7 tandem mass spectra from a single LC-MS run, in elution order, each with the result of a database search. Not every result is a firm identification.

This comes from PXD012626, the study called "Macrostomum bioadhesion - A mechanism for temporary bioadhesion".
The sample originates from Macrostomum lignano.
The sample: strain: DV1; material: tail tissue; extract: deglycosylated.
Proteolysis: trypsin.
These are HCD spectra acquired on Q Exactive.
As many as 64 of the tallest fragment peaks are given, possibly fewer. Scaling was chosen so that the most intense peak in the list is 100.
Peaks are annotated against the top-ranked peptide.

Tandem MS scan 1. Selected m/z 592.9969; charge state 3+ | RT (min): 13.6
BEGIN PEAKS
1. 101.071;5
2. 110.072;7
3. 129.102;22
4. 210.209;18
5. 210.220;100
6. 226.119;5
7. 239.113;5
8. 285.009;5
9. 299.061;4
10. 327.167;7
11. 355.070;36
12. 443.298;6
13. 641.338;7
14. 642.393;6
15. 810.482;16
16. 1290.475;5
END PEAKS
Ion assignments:
- y1-H2O, 129.102
- y8, 810.482
- b5, 641.338
- y4, 443.298
- y6, 642.393
- imm Q, 101.071
Candidates:
  KQQQQPQTPAAQPAKK, 90%
Formula: C76H129N25O24 | Precursor neutral mass: 1775.969 Da

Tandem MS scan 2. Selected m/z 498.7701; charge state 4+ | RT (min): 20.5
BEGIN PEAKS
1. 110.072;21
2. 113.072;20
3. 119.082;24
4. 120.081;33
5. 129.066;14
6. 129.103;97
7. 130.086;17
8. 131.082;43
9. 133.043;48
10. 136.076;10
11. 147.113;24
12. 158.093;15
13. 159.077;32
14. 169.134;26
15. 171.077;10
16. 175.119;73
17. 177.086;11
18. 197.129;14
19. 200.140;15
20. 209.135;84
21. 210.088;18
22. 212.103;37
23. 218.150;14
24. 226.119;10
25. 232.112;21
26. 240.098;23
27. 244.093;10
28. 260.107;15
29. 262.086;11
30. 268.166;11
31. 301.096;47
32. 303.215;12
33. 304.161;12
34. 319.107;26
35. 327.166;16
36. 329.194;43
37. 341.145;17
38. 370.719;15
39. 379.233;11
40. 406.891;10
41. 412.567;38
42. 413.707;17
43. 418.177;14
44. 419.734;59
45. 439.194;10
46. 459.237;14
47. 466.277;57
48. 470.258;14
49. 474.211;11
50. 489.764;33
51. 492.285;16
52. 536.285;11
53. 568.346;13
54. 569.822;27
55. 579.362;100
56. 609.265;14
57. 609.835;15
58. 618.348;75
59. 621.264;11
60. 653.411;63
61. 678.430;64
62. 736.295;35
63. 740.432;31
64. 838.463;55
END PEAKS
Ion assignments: none
Candidates: unidentified
Precursor neutral mass: 1991.051 Da

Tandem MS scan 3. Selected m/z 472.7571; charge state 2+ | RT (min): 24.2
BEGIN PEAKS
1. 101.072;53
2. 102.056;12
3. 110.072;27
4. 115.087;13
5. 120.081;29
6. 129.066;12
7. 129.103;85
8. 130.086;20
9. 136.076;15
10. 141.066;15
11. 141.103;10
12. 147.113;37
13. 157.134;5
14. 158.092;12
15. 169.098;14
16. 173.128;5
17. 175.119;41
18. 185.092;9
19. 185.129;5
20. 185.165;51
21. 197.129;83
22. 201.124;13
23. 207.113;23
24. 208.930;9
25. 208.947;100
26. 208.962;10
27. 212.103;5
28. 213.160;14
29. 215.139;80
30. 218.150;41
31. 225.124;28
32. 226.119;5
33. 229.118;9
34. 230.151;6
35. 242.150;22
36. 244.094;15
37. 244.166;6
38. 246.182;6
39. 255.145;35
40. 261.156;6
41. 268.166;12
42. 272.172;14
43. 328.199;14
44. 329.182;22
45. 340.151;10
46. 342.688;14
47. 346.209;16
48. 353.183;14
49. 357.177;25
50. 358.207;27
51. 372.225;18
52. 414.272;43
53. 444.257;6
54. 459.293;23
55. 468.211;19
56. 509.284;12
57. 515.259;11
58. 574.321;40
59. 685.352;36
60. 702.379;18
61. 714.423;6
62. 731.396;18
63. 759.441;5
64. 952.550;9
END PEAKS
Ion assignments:
- y1-H2O, 129.103
- a2, 215.139
- imm Q, 101.072
- y2, 218.150
- y5, 574.321
- y1, 147.113
- y6-NH3, 685.352
- b2-H2O, 225.124
- internal LQD, 357.177
- y4, 459.293
- y3-NH3, 329.182
- y1-NH3, 130.086
- b4-H2O, 468.211
- y6, 702.379
- y3, 346.209
- y6-H2O++, 342.688
- y3-H2O, 328.199
- b3-H2O, 353.183
- y2-NH3, 201.124
- a1, 102.056
- y4++, 230.151
Candidates:
  ELQDLQAK, 98%
Formula: C40H69N11O15 | Precursor neutral mass: 943.500 Da

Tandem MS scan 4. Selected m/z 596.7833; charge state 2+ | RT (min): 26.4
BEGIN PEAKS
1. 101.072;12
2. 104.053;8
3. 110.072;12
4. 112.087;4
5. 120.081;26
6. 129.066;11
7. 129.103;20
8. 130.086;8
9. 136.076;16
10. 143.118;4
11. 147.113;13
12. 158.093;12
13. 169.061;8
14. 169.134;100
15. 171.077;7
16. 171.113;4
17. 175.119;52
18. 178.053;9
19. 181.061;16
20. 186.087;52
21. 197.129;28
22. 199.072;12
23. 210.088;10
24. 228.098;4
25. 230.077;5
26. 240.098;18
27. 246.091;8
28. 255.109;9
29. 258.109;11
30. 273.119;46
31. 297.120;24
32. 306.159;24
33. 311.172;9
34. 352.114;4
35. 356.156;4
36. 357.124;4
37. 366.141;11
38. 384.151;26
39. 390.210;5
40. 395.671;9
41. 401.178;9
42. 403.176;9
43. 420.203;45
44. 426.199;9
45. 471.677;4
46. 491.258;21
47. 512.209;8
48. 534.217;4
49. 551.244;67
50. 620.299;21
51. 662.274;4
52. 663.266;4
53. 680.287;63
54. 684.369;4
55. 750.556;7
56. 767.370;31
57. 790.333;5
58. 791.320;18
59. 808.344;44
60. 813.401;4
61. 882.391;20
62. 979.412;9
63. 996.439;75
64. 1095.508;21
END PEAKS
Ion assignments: none
Candidates: unknown
Precursor neutral mass: 1191.552 Da

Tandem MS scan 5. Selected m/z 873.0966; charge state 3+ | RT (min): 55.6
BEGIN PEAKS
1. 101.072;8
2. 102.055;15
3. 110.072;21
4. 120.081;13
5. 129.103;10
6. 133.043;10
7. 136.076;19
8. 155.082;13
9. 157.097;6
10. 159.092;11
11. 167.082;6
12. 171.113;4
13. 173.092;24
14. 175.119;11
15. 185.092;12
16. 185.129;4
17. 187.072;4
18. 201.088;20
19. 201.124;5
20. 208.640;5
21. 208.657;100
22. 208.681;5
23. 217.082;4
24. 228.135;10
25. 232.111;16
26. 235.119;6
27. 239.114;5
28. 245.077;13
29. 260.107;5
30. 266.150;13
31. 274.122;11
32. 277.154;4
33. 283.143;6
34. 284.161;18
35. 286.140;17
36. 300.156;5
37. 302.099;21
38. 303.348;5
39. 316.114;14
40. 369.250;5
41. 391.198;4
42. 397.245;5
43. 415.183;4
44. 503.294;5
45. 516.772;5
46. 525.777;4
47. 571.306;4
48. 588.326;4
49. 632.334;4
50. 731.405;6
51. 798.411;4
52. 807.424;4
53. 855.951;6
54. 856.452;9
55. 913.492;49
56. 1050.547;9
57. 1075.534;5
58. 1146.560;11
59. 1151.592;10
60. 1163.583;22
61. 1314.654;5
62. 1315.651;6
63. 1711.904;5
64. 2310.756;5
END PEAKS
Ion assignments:
- b3, 286.140
- imm E, 102.055
- y1, 175.119
- imm Q, 101.072
- y6, 731.405
- y4, 503.294
- y9, 1075.534
- b2, 171.113
- y5, 632.334
Candidates:
  LGDIAMVQQQMQQASEQVETLNR, 90%
Formula: C107H181N33O39S2 | Precursor neutral mass: 2616.268 Da

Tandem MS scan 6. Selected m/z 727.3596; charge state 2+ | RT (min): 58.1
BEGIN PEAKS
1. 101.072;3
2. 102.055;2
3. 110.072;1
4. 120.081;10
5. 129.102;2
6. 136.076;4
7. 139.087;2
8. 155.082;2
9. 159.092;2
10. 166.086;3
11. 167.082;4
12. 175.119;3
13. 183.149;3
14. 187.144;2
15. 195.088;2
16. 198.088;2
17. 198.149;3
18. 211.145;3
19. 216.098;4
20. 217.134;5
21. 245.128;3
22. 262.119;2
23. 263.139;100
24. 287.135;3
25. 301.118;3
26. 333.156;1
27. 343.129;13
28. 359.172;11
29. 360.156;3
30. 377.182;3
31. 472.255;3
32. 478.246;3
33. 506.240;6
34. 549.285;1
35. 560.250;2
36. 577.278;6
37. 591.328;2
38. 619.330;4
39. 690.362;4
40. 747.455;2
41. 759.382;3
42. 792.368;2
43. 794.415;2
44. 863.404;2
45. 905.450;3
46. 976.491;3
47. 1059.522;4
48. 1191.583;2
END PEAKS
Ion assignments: none
Candidates: unknown
Precursor neutral mass: 1452.705 Da

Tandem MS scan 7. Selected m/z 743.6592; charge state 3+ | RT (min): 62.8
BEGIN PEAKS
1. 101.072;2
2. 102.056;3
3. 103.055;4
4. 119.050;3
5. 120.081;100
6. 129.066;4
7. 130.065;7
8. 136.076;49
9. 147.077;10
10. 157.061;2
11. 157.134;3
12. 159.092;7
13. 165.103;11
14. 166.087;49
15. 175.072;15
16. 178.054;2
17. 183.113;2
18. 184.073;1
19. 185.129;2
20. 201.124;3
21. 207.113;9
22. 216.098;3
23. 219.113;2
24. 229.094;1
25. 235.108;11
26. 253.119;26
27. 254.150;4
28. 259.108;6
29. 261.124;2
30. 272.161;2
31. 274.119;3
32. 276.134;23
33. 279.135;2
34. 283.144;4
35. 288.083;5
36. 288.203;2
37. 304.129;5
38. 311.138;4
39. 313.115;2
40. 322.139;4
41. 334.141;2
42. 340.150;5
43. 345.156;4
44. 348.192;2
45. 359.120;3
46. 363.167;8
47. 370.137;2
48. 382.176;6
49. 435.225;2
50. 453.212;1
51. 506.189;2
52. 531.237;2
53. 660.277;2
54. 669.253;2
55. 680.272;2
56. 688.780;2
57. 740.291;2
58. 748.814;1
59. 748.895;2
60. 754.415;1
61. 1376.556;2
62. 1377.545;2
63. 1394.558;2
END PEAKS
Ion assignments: none
Candidates: no peptide assigned
Precursor neutral mass: 2227.956 Da